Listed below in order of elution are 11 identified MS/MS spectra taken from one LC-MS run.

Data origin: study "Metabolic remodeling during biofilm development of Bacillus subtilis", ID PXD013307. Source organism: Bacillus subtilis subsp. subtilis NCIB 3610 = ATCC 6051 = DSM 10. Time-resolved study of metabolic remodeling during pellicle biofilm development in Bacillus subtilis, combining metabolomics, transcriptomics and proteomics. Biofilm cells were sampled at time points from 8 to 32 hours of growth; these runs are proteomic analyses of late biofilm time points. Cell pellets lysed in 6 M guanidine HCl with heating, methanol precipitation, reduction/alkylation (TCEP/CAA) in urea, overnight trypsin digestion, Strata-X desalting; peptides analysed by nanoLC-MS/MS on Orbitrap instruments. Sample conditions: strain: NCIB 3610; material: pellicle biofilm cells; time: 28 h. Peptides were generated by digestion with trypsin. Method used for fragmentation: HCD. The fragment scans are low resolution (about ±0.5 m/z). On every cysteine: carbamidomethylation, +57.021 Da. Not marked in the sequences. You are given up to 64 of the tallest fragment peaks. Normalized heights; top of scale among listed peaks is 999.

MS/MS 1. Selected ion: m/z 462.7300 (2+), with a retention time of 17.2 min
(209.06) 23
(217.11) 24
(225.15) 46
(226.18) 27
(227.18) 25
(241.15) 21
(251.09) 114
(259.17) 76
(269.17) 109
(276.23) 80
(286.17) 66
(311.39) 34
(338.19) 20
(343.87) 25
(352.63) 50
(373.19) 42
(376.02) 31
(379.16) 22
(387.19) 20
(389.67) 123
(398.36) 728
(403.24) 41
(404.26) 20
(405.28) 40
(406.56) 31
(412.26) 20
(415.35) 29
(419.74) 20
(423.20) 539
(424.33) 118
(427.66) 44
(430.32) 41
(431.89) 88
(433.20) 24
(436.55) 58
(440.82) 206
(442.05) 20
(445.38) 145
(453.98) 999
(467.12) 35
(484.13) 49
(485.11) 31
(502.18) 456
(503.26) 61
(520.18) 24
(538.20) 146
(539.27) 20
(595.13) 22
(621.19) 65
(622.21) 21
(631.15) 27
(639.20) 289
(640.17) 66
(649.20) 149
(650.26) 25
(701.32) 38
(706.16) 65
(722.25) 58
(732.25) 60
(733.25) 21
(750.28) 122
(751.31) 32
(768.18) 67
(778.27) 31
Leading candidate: ERTDFTR (prob. 99%)
PTMs: none | Theoretical neutral mass: 923.4461 Da | Precursor mass error: -0.7 ppm | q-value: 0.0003
Explained peaks: parent-H2O^2 at 453.98 | y6^2 at 398.36 | y3 at 423.20 | b4 at 502.18 | y5 at 639.20 | b5 at 649.20 | y4 at 538.20 | b6 at 750.28 | y3 M+1 at 424.33 | b2-NH3 at 269.17 | y2 at 276.23 | y5 M+1 at 640.17 | b2 at 286.17 | b4 M+1 at 503.26 | b6-H2O at 732.25 | b4-H2O at 484.13 | b6 M+1 at 751.31 | b5-H2O at 631.15 | b5 M+1 at 650.26 | y4-H2O at 520.18 | y4 M+1 at 539.27 | b3 at 387.19

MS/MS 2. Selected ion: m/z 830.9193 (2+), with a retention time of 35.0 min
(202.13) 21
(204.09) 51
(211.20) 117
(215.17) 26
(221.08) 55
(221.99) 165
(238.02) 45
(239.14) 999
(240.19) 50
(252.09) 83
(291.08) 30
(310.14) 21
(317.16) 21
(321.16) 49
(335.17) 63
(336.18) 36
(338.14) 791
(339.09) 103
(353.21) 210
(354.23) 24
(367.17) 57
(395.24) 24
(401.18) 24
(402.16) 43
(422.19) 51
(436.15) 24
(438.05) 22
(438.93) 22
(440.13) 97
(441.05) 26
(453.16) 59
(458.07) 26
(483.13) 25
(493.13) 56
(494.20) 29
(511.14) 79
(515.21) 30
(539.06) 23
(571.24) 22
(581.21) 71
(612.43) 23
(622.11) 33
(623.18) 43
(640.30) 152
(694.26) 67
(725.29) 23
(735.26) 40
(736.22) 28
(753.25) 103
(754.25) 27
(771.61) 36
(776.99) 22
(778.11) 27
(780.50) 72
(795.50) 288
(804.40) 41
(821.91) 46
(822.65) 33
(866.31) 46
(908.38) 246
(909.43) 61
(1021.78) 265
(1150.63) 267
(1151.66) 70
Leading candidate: THNSAEIITLQDYR (prob. 99%)
PTMs: none | Theoretical neutral mass: 1659.8216 Da | Precursor mass error: +1.4 ppm | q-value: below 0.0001
Explained peaks: b2 at 239.14 | y2 at 338.14 | y6 at 795.50 | y9 at 1150.63 | y8 at 1021.78 | y7 at 908.38 | b3 at 353.21 | b2-NH3 at 221.99 | b6 at 640.30 | a2 at 211.20 | b7 at 753.25 | b4 at 440.13 | b5 at 511.14 | y4 at 581.21 | y9 M+1 at 1151.66 | y5 at 694.26 | b3-H2O at 335.17 | y7 M+1 at 909.43 | y3 at 453.16 | b5-H2O at 493.13 | b2-H2O at 221.08 | b4-H2O at 422.19 | y2-NH3 at 321.16 | b8 at 866.31 | b6-NH3 at 623.18 | b7-H2O at 735.26 | b6-H2O at 622.11 | b7 M+1 at 754.25 | b4 M+1 at 441.05 | a5 at 483.13 | b3 M+1 at 354.23 | y3-NH3 at 436.15

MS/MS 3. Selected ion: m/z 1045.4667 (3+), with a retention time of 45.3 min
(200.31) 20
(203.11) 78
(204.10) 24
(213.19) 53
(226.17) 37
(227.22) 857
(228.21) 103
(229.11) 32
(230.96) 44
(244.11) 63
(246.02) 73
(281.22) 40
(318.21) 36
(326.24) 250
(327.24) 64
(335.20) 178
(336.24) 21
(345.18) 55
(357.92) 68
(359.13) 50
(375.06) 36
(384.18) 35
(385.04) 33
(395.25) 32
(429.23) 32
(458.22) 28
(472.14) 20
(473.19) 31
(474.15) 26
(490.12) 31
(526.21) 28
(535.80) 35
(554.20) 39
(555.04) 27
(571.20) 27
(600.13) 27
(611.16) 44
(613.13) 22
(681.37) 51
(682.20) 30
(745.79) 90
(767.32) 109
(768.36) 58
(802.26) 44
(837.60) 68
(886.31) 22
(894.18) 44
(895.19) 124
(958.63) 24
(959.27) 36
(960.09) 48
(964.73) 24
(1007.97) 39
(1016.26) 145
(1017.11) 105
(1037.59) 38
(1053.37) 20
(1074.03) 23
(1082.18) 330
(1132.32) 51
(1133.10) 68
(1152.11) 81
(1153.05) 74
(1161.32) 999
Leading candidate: ILVMNEDGTMNENALQYQGMDRFECR (prob. 99%)
PTMs: only the fixed ones | Theoretical neutral mass: 3133.3726 Da | Precursor mass error: +1.8 ppm | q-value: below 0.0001
Explained peaks: b2 at 227.22 | b3 at 326.24 | y2 at 335.20 | y16^2 at 1016.26 | y5 at 767.32 | y11^2 at 745.79 | y13^2 at 837.60 | y5 M+1 at 768.36 | y4 at 611.16 | b5 at 571.20

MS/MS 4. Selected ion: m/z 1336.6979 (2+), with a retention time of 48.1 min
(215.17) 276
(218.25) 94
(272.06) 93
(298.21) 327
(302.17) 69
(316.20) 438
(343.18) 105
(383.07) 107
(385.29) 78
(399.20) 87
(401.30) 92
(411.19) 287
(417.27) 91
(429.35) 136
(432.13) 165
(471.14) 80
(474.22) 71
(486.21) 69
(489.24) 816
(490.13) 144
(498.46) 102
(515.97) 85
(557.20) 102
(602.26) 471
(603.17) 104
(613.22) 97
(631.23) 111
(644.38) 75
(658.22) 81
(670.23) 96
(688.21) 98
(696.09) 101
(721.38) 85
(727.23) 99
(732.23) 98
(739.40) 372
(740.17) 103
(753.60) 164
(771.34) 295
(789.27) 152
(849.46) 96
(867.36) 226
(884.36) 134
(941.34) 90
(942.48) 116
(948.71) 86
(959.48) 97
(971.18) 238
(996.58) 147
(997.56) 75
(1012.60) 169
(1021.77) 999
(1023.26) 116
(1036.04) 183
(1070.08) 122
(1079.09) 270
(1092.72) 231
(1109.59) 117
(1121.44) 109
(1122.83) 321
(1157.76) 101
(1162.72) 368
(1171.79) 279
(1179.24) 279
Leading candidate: TLTISDTGIGMTKDELEQHLGTIAK (prob. 99%)
PTMs: none | Theoretical neutral mass: 2671.3738 Da | Precursor mass error: +2.8 ppm | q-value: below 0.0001
Explained peaks: y19^2 at 1021.77 | y5 at 489.24 | y6 at 602.26 | b3 at 316.20 | y7 at 739.40 | b3-H2O at 298.21 | y21^2 at 1122.83 | b8-H2O at 771.34 | b4-H2O at 411.19 | y22^2 at 1179.24 | b2 at 215.17 | y20^2 at 1079.09 | y18^2 at 971.18 | y8 at 867.36 | y4 at 432.13 | b8 at 789.27 | y9 at 996.58 | y5 M+1 at 490.13 | b4 at 429.35 | b9-H2O at 884.36 | y10 at 1109.59 | y17^2 or b10-NH3 at 942.48 | b6 at 631.23 | y6 M+1 at 603.17 | b7 at 732.23 | b10 at 959.48 | b6-H2O at 613.22 | y8-H2O at 849.46 | y2 at 218.25 | a4 at 401.30 | b10-H2O at 941.34 | y7-H2O at 721.38 | y5-H2O at 471.14 | y9 M+1 at 997.56

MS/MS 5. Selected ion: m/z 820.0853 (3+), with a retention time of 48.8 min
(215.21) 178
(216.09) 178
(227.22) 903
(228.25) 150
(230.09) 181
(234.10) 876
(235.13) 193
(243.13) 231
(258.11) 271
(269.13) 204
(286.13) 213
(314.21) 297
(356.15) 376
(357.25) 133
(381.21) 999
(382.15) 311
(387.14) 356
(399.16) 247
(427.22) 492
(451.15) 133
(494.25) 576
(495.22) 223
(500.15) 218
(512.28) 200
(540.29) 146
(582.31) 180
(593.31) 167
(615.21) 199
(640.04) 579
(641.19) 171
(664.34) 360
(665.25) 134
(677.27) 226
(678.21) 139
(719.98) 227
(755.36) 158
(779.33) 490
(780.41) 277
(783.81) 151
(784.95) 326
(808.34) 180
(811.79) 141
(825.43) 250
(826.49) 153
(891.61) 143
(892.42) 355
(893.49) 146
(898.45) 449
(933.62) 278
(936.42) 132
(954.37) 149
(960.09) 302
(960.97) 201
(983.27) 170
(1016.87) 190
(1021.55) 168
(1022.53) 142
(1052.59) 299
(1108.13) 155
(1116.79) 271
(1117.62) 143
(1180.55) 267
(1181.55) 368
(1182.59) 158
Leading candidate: LIEALHMKDEPCEIDAVIFSK (prob. 99%)
PTMs: only the fixed ones | Theoretical neutral mass: 2457.2284 Da | Precursor mass error: +2.3 ppm | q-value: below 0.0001
Explained peaks: y3 at 381.21 | b2 at 227.22 | y2 at 234.10 | y11^2 at 640.04 | y4 at 494.25 | b4 at 427.22 | y7 at 779.33 | b3 at 356.15 | y10 at 1181.55 | y6 at 664.34 | y8 at 892.42 | y3 M+1 at 382.15 | y16^2 at 960.09 | b16^2 at 933.62 | y19^2 at 1116.79 | b10 at 1180.55 | b6 at 677.27 | y4 M+1 at 495.22 | a5 at 512.28 | b7 at 808.34 | b17^2 at 983.27 | y9 at 1021.55 | y5 at 593.31 | y10 M+1 at 1182.59 | b13^2 at 783.81 | y8 M+1 at 893.49 | b5 at 540.29 | y15^2 at 891.61 | y6 M+1 at 665.25 | b3 M+1 at 357.25 | b8 at 936.42

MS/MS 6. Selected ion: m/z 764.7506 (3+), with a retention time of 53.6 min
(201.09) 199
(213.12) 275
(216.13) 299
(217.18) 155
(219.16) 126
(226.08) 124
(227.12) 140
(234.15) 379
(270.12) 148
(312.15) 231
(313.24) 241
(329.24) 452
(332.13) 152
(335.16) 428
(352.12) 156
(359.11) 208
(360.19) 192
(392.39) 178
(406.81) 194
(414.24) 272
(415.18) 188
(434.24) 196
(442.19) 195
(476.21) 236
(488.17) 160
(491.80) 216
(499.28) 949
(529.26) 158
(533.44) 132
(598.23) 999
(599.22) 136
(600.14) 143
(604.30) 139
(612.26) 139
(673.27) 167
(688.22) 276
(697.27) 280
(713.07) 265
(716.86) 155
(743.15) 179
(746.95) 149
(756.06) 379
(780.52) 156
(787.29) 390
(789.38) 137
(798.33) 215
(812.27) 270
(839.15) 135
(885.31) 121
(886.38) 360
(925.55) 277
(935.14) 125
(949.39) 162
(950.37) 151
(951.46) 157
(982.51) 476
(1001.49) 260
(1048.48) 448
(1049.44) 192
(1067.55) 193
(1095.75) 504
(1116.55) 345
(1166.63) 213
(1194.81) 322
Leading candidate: IGAGSVVLHDVPDFSTVVGIPGR (prob. 90%)
PTMs: none | Theoretical neutral mass: 2291.2274 Da | Precursor mass error: +1.1 ppm | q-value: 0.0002
Explained peaks: y6 at 598.23 | y5 at 499.28 | b20^2 at 982.51 | y3 at 329.24 | b11 at 1048.48 | y7 or b8 at 697.27 | y3-NH3 at 312.15 | y4 at 442.19 | b11 M+1 at 1049.44 | b10 at 949.39 | b16-H2O^2 or y15-H2O^2 at 789.38 | y6 M+1 at 599.22 | y9 at 885.31

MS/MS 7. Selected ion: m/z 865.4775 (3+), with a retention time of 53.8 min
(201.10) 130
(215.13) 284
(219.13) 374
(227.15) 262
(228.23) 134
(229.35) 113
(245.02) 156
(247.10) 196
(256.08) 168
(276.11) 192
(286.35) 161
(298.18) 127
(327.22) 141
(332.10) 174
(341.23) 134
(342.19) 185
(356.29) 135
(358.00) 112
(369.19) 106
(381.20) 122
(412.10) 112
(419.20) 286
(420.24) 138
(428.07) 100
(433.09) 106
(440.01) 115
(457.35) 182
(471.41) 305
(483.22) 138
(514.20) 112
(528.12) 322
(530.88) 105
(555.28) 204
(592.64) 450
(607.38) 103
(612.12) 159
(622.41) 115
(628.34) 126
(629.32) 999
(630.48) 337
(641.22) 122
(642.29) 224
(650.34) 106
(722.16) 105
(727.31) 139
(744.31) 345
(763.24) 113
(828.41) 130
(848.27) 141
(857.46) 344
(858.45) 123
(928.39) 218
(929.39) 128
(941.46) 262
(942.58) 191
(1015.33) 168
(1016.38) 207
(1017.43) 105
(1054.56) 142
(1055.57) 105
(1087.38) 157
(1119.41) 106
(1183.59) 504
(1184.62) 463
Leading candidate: TLAM[+15.9949]KPAVLLLDEPASALDPISNAK (prob. 99%)
PTMs: oxidation on M4 | Theoretical neutral mass: 2593.4037 Da | Precursor mass error: +2.7 ppm | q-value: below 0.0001
Explained peaks: y6 at 629.32 | y12 at 1183.59 | y12 M+1 at 1184.62 | y12^2 at 592.64 | y7 at 744.31 | y8 at 857.46 | y6 M+1 at 630.48 | b10^2 at 528.12 | b9^2 at 471.41 | y4 at 419.20 | b2 at 215.13 | b9 at 941.46 | b12^2 at 642.29 | y9 at 928.39 | b9 M+1 at 942.58 | y3 at 332.10 | b10 at 1054.56 | y7-NH3 at 727.31 | b8 at 828.41 | y2-NH3 at 201.10 | y9 M+1 at 929.39 | y8 M+1 at 858.45 | y5-H2O at 514.20 | b4 at 433.09 | b10 M+1 at 1055.57

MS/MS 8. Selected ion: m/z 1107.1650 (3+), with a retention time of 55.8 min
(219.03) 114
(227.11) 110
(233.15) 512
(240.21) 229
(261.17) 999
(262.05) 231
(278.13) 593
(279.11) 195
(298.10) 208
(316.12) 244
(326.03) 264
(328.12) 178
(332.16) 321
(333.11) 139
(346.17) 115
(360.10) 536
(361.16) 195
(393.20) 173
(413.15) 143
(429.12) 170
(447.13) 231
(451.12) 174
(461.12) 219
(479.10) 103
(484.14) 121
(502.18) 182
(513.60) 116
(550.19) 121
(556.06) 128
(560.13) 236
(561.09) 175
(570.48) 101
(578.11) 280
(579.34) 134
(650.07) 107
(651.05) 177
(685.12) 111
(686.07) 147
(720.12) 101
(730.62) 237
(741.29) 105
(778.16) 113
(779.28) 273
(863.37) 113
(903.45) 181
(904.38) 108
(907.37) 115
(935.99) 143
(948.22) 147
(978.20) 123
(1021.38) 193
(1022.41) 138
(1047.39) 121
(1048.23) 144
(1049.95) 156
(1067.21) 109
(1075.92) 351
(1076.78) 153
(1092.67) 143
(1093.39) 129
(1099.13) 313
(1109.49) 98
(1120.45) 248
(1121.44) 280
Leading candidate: SMPYVPPMPNLQENVYPEADVNDYYDMK (prob. 90%)
PTMs: none | Theoretical neutral mass: 3318.4559 Da | Precursor mass error: +5.2 ppm | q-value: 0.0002
Explained peaks: y2-NH3 at 261.17 | y2 at 278.13 | y5^2 at 360.10 | b5 at 578.11 | b3 at 316.12 | b4-H2O at 461.12 | b3-H2O at 298.10 | b8 at 903.45 | y3 at 393.20 | y7 at 948.22 | y4 at 556.06 | y8 at 1047.39 | b2 at 219.03 | b8 M+1 at 904.38 | b4 at 479.10

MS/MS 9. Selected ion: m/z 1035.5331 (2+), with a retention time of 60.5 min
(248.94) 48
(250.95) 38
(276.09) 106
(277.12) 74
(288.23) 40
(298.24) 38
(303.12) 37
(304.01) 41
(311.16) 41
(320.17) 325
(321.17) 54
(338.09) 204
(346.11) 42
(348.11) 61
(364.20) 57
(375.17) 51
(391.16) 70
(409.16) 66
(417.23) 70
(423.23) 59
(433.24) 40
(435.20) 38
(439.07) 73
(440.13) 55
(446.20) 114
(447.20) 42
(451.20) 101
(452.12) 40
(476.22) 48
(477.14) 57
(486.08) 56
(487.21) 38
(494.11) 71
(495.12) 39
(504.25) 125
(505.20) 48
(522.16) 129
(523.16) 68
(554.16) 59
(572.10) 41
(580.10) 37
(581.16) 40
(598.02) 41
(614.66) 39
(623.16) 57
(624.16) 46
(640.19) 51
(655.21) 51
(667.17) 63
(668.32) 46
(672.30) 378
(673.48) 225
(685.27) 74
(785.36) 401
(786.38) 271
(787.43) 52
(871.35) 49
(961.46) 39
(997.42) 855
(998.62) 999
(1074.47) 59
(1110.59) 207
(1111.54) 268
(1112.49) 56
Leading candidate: SSYIAYFQLPDIPEASLR (prob. 99%)
PTMs: none | Theoretical neutral mass: 2069.0470 Da | Precursor mass error: +2.3 ppm | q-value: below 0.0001
Explained peaks: y9 at 997.42 | y7 at 785.36 | y6 at 672.30 | b3-H2O at 320.17 | y10 at 1110.59 | b3 at 338.09 | b5 at 522.16 | b5-H2O at 504.25 | y4 at 446.20 | b4 at 451.20 | b6 at 685.27 | a5 at 494.11 | b6-H2O at 667.17 | a4 at 423.23 | y3 at 375.17 | y4 M+1 at 447.20 | y2 at 288.23 | b4 M+1 at 452.12 | b4-H2O at 433.24

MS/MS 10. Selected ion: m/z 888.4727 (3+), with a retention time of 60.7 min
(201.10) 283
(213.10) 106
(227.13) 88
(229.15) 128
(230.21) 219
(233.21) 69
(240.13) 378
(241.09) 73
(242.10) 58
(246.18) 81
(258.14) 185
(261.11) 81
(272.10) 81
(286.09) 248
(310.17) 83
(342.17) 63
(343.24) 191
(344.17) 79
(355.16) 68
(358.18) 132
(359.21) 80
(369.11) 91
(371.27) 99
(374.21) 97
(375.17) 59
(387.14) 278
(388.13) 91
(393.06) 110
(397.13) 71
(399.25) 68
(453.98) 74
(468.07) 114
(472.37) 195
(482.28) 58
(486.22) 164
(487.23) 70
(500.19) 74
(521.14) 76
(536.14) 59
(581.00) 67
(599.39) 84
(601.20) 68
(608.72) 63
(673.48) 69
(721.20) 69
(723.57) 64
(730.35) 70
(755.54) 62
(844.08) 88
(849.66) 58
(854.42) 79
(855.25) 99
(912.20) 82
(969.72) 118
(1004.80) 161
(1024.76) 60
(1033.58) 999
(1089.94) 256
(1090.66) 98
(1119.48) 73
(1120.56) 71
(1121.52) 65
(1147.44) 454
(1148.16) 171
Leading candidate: VTGLDIGANDYVTKPFEIEELLAR (prob. 99%)
PTMs: none | Theoretical neutral mass: 2662.3854 Da | Precursor mass error: +4.1 ppm | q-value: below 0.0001
Explained peaks: y20^2 at 1147.44 | b3-H2O at 240.13 | b2 at 201.10 | y19^2 at 1089.94 | a3 at 230.21 | y4 at 472.37 | a4 at 343.24 | b3 at 258.14 | b5 at 486.22 | y17^2 at 1004.80 | y2-NH3 at 229.15 | b4 at 371.27 | b6 at 599.39 | y15^2 at 912.20 | y2 at 246.18 | y3 at 359.21 | y14^2 at 854.42 | b5 M+1 at 487.23 | y6 at 730.35 | y12^2 at 723.57 | y3-NH3 at 342.17

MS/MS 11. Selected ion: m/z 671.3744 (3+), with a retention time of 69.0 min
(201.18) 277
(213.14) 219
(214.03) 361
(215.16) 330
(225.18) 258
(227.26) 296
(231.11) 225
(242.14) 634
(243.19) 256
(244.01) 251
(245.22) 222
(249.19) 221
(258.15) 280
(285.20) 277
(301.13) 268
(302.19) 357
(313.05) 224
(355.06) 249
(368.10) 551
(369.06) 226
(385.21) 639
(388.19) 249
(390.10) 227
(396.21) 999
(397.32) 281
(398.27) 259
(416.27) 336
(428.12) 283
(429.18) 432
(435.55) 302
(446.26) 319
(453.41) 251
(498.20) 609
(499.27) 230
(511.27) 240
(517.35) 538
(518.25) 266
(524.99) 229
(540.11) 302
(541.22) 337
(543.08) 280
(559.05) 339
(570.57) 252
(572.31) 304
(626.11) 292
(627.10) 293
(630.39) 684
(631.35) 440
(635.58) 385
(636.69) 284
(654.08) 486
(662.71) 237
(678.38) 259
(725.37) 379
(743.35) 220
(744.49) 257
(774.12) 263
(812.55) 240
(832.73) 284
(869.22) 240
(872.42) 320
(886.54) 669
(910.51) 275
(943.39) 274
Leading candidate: IGSASLNVPAMVM[+15.9949]NLLPLR (prob. 85%); alternatively IGSASLNVPAM[+15.9949]VMNLLPLR (prob. 5%)
These differ only in where the modification sits.
PTMs: oxidation on M13 | Theoretical neutral mass: 2011.0958 Da | Precursor mass error: +2.7 ppm | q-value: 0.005
Explained peaks (top candidate): y3 at 385.21 | y4 at 498.20 | y6 at 725.37 | b5 at 416.27 | y7 at 872.42 | b3 at 258.15 | b10 or b18-H2O^2 at 910.51 | a4 at 301.13 | a5 at 388.19 | y4 M+1 at 499.27